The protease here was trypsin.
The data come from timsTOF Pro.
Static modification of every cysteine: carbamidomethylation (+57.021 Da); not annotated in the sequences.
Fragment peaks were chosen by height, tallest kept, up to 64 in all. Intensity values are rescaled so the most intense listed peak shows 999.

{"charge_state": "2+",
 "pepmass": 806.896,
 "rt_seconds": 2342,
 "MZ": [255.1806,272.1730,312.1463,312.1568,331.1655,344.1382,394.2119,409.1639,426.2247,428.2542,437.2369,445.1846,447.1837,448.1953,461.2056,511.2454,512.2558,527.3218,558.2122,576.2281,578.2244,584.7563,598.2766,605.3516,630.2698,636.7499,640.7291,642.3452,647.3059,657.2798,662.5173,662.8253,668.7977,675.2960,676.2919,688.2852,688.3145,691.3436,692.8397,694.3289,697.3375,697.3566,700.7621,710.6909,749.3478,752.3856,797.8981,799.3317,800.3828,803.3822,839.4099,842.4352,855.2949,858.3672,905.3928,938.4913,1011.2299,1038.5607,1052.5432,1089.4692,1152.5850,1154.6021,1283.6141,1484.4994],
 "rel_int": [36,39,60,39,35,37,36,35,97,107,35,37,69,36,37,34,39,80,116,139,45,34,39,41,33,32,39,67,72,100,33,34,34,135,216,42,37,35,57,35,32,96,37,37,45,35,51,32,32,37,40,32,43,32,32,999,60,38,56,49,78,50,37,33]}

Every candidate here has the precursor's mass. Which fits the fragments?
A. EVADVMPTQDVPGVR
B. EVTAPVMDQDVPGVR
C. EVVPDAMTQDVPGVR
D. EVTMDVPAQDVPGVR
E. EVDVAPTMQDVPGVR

D, peptide EVTMDVPAQDVPGVR. Match counts for b and y ions: 4 for A, 4 for B, 4 for C, 9 for D and 4 for E.

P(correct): 99%
Peak assignments:
y4: 428.2542
y5: 527.3218
y6: 642.3452
y9: 938.4913
y11: 1152.5850
y12: 1283.6141
y13++: 692.8397
b4: 461.2056
b5: 576.2281
b6: 675.2960
y7-H2O: 752.3856
b3-H2O: 312.1568
b5-H2O: 558.2122
b6-H2O: 657.2798
precursor-H2O++: 797.8981
internal VTMD: 447.1837
internal PAQDV: 511.2454